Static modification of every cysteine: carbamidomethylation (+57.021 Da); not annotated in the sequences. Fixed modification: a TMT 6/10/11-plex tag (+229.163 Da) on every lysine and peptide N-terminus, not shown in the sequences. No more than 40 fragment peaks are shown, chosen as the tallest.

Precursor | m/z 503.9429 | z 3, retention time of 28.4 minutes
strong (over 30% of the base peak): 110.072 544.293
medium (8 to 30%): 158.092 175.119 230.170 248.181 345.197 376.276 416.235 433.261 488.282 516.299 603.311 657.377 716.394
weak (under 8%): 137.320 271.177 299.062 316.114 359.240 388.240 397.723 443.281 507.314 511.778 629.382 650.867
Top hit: DAQLHLDEAIR
Certainty: tentative
Alternative assignments: DAQLHLDEALR - tentative
Observed mass: 1508.807 Da
Fragment assignments (top candidate):
- y1 +R, 175.119
- y3 +AI, 359.240
- y4 +E, 488.282
- y5 +D, 603.311
- y6 +L, 716.394
- b1 +D, 345.197
- b2 +A, 416.235
- b3 +Q, 544.293
- b4 +L, 657.377
- b5^2 +H, 397.723
- b7^2 +LD, 511.778
- y1-NH3, 158.092
- y2-NH3, 271.177
- a2, 388.240
- a3, 516.299
- a4, 629.382
- int. DEA, 316.114
- immonium H, 110.072
- tag ion, 230.170

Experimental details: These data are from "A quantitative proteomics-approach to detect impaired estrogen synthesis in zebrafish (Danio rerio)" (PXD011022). Species of origin: Danio rerio. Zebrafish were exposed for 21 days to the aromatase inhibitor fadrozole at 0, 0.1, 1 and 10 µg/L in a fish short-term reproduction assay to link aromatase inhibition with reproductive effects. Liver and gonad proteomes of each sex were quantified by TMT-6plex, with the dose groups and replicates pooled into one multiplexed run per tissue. Sample details: material: liver; time: 21 days exposure. The peptides result from digestion with trypsin. Acquisition was done on Q Exactive.